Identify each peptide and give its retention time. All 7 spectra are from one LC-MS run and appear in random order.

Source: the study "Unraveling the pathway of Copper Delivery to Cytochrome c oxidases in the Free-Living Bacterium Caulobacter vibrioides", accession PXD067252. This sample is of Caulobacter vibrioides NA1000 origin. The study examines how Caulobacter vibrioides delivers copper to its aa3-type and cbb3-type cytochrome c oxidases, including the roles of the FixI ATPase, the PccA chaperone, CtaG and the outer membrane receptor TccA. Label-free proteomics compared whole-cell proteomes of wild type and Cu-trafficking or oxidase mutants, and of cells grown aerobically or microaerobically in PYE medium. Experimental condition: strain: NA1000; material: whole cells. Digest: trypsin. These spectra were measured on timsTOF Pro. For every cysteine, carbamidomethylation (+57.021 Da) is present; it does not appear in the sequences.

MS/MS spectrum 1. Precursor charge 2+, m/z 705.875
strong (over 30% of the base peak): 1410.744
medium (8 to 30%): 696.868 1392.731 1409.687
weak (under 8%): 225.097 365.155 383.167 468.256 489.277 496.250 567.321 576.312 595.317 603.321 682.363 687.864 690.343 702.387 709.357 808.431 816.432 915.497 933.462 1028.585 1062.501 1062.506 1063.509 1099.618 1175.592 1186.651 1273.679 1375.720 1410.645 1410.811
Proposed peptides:
1. HSSALVNVNGSIGR, high
Annotation: {"225.10": "b2", "365.16": "b4-18", "383.17": "b4", "468.26": "a5", "489.28": "y5", "496.25": "b5", "567.32": "a6", "595.32": "b6", "603.32": "y6", "696.87": "p-18^2+", "702.39": "y7", "709.36": "b7", "808.43": "b8", "816.43": "y8", "915.50": "y9", "1028.59": "y10", "1099.62": "y11", "1186.65": "y12", "1273.68": "y13", "1410.74": "p"}
RT: 25.6 min

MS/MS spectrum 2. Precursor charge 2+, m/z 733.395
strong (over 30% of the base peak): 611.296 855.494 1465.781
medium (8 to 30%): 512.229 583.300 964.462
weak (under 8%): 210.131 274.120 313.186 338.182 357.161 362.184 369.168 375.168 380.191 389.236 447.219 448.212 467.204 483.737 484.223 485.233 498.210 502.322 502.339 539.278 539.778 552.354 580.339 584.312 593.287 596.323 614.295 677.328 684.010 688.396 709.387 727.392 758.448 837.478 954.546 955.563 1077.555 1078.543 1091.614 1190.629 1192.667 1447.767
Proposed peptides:
1. CLTHVPGGAALLEK, high
Annotation: {"274.12": "b2", "313.19": "internal GAAL", "338.18": "internal THV", "357.16": "b3-18", "375.17": "b3", "389.24": "y3", "447.22": "b9^2+", "502.32": "y4", "512.23": "b4", "539.28": "b11^2+", "583.30": "a5", "593.29": "b5-18", "611.30": "b5", "758.45": "y8", "837.48": "y9-18", "855.49": "y9", "954.55": "y10", "964.46": "b10", "1077.56": "b11", "1091.61": "y11", "1190.63": "b12", "1192.67": "y12", "1465.78": "p"}
RT: 31.3 min

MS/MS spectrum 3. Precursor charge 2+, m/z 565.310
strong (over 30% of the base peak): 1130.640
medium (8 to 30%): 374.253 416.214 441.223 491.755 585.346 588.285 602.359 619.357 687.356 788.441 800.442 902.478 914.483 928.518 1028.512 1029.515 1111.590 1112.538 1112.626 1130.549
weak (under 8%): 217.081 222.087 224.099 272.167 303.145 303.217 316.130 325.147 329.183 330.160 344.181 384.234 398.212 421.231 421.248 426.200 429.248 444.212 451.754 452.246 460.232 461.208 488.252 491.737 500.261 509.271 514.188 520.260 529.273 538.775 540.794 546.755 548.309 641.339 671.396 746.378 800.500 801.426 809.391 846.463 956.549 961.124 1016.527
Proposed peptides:
1. LNGGWDIAKR, high
Annotation: {"303.22": "y2", "325.15": "b4-17", "374.25": "y3", "451.75": "y8^2+", "500.26": "y9-17^2+", "585.35": "y5-17", "602.36": "y5", "788.44": "y6", "809.39": "b8-18", "902.48": "y8", "1016.53": "y9"}
RT: 25.7 min

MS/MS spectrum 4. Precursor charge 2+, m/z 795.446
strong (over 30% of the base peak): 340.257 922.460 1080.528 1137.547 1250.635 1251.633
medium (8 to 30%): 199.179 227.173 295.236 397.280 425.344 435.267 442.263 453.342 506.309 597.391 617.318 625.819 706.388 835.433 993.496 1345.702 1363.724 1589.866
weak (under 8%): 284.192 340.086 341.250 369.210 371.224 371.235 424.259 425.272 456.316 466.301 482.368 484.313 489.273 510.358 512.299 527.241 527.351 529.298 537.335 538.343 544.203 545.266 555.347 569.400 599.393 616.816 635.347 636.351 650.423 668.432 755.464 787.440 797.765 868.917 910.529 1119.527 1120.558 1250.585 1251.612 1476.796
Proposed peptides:
1. LLIIGSASEAEAFLR, high
Annotation: {"199.18": "a2", "227.17": "b2", "340.26": "b3", "397.28": "internal LIIG", "425.34": "a4", "435.27": "y3", "453.34": "b4", "482.37": "a5", "489.27": "y4-17", "506.31": "y4", "510.36": "b5", "569.40": "a6", "597.39": "b6", "616.82": "y12-18^2+", "625.82": "y12^2+", "635.35": "y5", "650.42": "b7-18", "668.43": "b7", "706.39": "y6", "755.46": "b8", "835.43": "y7", "922.46": "y8", "993.50": "y9", "1080.53": "y10", "1119.53": "y11-18", "1137.55": "y11", "1250.64": "y12", "1251.63": "y12 isotope", "1345.70": "y13-18", "1363.72": "y13", "1476.80": "y14"}
RT: 44.7 min

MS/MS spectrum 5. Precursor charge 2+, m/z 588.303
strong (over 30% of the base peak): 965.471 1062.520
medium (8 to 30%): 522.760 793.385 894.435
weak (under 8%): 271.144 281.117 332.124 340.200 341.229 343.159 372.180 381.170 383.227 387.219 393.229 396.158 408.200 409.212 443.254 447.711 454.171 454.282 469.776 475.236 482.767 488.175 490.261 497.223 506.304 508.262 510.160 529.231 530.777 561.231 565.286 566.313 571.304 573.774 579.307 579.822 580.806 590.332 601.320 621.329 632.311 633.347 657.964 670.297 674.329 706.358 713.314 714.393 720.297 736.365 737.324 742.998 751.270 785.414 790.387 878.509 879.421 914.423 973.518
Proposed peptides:
1. LPATGDDFALR, high
Annotation: {"341.23": "y3-18", "383.23": "b4", "447.71": "y8^2+", "506.30": "y4", "522.76": "y10-18^2+", "579.31": "p-18^2+", "621.33": "y5", "670.30": "b7", "736.37": "y6", "793.39": "y7", "894.44": "y8", "965.47": "y9", "1062.52": "y10"}
RT: 33.6 min

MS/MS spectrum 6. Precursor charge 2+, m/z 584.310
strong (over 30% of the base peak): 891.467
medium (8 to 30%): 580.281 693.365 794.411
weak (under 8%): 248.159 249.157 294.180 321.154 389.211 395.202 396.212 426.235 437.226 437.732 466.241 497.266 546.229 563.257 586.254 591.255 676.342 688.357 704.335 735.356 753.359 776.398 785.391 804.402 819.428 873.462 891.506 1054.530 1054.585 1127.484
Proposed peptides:
1. LYPTLNAGYR, high
Annotation: {"249.16": "a2", "321.15": "y2-17", "395.20": "y3", "426.24": "internal PTLN", "437.23": "y8-18^2+", "466.24": "y4", "497.27": "internal PTLNA", "563.26": "y5-17", "580.28": "y5", "676.34": "y6-17", "693.37": "y6", "776.40": "y7-18", "794.41": "y7", "873.46": "y8-18", "891.47": "y8", "1054.53": "y9"}
RT: 31.1 min

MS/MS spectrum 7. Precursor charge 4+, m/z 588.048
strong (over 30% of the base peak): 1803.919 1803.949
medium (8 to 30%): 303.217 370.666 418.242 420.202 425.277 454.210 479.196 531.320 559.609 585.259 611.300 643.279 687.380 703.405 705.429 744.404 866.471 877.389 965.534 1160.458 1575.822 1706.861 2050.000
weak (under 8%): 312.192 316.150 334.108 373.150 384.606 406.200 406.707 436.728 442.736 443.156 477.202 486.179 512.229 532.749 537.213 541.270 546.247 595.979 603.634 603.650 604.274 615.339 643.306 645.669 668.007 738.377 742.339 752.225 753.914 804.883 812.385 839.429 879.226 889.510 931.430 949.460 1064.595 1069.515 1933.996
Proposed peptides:
1. VLSDMPMAMTAHVVYTAIDRK, high
Annotation: {"303.22": "y2", "316.15": "internal LSD", "418.24": "y3", "531.32": "y4", "546.25": "b5", "643.28": "b12^2+", "643.31": "b6", "645.67": "y17^3+", "687.38": "y12^2+", "703.41": "y6", "866.47": "y7", "965.53": "y8", "1064.60": "y9", "1575.82": "y14", "1706.86": "y15", "1803.92": "y16", "2050.00": "y18"}
RT: 42.6 min